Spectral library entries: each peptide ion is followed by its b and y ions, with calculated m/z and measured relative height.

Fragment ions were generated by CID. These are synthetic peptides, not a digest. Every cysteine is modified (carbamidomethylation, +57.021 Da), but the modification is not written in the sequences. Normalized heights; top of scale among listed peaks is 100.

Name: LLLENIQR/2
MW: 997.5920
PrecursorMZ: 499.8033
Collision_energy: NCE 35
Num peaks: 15
175.119 14 y1
227.175 36 b2
303.178 15 y2
340.259 9 b3
386.719 33 y6^2+
416.262 7 y3
443.261 8 y7^2+
469.302 14 b4
530.305 20 y4
583.345 3 b5
659.347 34 y5
696.429 5 b6
772.431 100 y6
824.488 6 b7
885.515 4 y7

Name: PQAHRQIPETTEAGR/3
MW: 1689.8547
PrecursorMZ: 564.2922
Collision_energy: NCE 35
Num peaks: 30
226.119 14 b2
295.662 2 b5^2+
297.156 4 b3
303.178 11 y3
359.691 30 b6^2+
416.233 68 b7^2+
430.709 36 y8^2+
432.220 5 y4
434.215 2 b4
464.759 8 b8^2+
487.251 2 y9^2+
529.281 18 b9^2+
533.268 12 y5
551.280 1 y10^2+
579.804 3 b10^2+
590.316 4 b5
629.331 13 y11^2+
630.328 4 b11^2+
634.315 23 y6
694.849 7 b12^2+
697.860 14 y12^2+
718.374 4 b6
730.368 3 b13^2+
733.379 100 y13^2+
758.879 4 b14^2+
763.358 10 y7
797.408 18 y14^2+
831.458 31 b7
860.411 85 y8
973.495 2 y9

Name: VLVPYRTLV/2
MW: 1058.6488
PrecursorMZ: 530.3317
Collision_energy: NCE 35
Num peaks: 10
213.160 27 b2
231.170 2 y2
312.228 28 b3
374.721 16 y6^2+
424.255 30 y7^2+
471.792 18 b8^2+
748.435 100 y6
829.493 2 b7
847.504 17 y7
942.577 3 b8

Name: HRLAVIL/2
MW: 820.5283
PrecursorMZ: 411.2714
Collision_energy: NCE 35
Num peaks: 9
132.102 4 y1
245.186 13 y2
289.182 11 b5^2+
294.167 3 b2
345.724 100 b6^2+
478.288 4 b4
577.357 36 b5
684.477 1 y6
690.441 19 b6

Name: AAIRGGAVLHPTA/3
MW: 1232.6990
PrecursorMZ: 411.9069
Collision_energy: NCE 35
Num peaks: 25
143.081 4 b2
206.637 1 b4^2+
235.148 12 b5^2+
263.658 4 b6^2+
269.653 2 y5^2+
288.155 5 y3
299.177 3 b7^2+
319.187 8 y6^2+
348.711 10 b8^2+
354.706 2 y7^2+
383.216 2 y8^2+
405.253 41 b9^2+
425.214 2 y4
469.288 2 b5
473.783 8 b10^2+
489.778 7 y10^2+
522.309 2 b11^2+
526.310 2 b6
538.298 17 y5
546.320 100 y11^2+
572.833 6 b12^2+
581.838 16 y12^2+
597.347 9 b7
637.367 3 y6
696.415 2 b8

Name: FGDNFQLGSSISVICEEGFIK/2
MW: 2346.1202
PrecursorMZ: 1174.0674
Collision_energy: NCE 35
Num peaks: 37
407.265 2 y3
434.167 3 b4
464.287 7 y4
581.235 6 b5
591.297 3 y10^2+
593.329 9 y5
647.839 4 y11^2+
691.355 5 y12^2+
709.294 9 b6
722.372 5 y6
763.382 2 y14^2+
819.924 4 y15^2+
822.378 14 b7
879.400 6 b8
882.403 43 y7
957.487 1 y17^2+
966.432 6 b9
995.487 62 y8
1014.509 4 y18^2+
1053.464 7 b10
1072.022 6 y19^2+
1094.555 20 y9
1166.548 1 b11
1181.587 33 y10
1253.580 5 b12
1294.671 29 y11
1352.648 9 b13
1381.703 38 y12
1465.732 13 b14
1468.735 28 y13
1525.757 100 y14
1638.841 45 y15
1754.805 3 b16
1766.899 16 y16
1883.848 4 b17
1913.968 3 y17
1940.870 1 b18

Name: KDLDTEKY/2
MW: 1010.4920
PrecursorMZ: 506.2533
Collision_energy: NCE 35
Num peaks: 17
182.081 39 y1
244.129 13 b2
310.176 33 y2
328.150 2 y5^2+
357.213 14 b3
384.692 4 y6^2+
415.716 7 b7^2+
439.219 7 y3
442.206 2 y7^2+
472.240 57 b4
540.266 53 y4
573.288 10 b5
655.293 19 y5
702.330 100 b6
768.377 42 y6
830.425 69 b7
883.404 91 y7